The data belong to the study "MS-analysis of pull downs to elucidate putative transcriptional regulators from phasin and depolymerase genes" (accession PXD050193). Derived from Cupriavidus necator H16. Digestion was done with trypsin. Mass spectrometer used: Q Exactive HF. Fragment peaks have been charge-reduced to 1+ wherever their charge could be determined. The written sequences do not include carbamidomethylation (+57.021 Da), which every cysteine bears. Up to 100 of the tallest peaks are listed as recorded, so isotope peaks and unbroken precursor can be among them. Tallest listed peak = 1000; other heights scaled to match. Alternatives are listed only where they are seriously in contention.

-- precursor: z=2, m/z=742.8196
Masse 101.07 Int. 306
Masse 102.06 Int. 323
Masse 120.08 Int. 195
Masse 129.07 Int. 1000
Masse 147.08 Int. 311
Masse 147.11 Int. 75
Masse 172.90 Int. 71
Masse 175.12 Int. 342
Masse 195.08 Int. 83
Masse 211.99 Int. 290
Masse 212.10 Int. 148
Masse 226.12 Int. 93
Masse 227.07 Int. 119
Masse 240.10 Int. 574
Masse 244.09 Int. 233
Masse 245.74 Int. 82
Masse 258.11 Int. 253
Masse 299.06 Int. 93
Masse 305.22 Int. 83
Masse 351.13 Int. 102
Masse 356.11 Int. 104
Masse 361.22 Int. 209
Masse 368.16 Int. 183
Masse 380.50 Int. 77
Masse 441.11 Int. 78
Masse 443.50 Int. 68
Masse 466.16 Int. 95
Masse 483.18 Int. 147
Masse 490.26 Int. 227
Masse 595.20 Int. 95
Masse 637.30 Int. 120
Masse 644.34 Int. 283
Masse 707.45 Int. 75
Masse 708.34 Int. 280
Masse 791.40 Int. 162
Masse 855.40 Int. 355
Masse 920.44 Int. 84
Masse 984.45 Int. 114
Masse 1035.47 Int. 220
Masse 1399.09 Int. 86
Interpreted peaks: imm(Q) (101.07), a1 (102.06), imm(F) (120.08), y1 (175.12), b2-H2O (240.10), internal QD (244.09), b2 (258.11), y3 (361.22), b3-H2O (368.16), b4-H2O (483.18), y4 (490.26), y5 (637.30), y6-CH4SO (644.34), y6 (708.34), y7-CH4SO (791.40), y7 (855.40), y8-CH4SO (920.44), y8 (984.45)
Best candidate: EQQDEFAM[Oxidation]ESVR
Match confidence: confident
Calculated monoisotopic mass: 1483.6249 Da
Error: -0.2 ppm
Intensity explained: 56%
Bonds covered: 8 of 11
Observed mass: 1483.625 Da
Order not fixed by the main ion series: E1-Q2, Q3-D4, S10-V11